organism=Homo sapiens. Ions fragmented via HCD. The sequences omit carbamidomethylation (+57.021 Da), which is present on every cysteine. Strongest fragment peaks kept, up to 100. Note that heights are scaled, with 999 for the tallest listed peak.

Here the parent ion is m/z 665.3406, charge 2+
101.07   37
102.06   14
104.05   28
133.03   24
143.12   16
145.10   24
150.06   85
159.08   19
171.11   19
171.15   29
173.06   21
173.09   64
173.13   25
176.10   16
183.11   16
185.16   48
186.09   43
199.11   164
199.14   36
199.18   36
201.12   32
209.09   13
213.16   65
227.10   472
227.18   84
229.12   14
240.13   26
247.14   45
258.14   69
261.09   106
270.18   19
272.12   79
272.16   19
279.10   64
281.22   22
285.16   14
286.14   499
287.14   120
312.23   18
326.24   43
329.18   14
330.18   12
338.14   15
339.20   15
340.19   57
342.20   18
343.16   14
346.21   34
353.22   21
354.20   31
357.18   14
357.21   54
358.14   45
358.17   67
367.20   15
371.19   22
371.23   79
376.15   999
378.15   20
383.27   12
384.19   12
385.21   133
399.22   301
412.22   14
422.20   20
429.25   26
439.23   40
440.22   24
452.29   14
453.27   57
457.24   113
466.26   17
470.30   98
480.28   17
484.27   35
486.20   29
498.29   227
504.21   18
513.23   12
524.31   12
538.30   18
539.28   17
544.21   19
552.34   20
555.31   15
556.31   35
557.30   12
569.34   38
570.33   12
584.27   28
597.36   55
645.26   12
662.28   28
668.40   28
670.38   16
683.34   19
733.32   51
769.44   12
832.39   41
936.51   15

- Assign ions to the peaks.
    150.06 y1 +M
  279.10 y2 +E
  376.15 y3 +P
  504.21 y4 +Q
  662.28 y6 +TG
  733.32 y7 +A
  832.39 y8 +V
  173.06 b2 +GD
  286.14 b3 +I
  399.22 b4 +L
  498.29 b5 +V
  597.36 b6 +V
  668.40 b7 +A
  769.44 b8 +T
  261.09 y2-H2O
  358.14 y3-H2O
  486.20 y4-H2O
  544.21 y5-NH3
  645.26 y6-NH3
  480.28 b5-H2O
  936.51 b10-H2O
  258.14 a3
  371.23 a4
  143.12 int VA-CO
  145.10 int AT-CO
  159.08 int TG
  171.11 int VA
  171.15 int VV-CO
  173.09 int AT
  185.16 int LV-CO
  186.09 int GQ
  199.11 int PE-CO
  199.14 int VV
  199.18 int IL-CO
  201.12 int DI-CO
  209.09 int PE-H2O
  213.16 int LV
  227.10 int PE
  227.18 int IL
  229.12 int DI
  270.18 int VVA
  272.16 int VAT
  287.14 int TGQ
  312.23 int LVV
  326.24 int ILV
  329.18 int VATG
  342.20 int DIL
  358.17 int ATGQ
  383.27 int LVVA
  384.19 int TGQP
  101.07 immonium Q
  102.06 immonium E
  104.05 immonium M

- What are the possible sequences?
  {"GDILVVATGQPEM": "99%"}

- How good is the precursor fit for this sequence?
  Computed m/z 665.3396, giving +1.5 ppm error.

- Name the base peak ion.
  The peak at m/z 376.15 is assigned to y3, which represents the last 3 residues (PEM), charge 1+.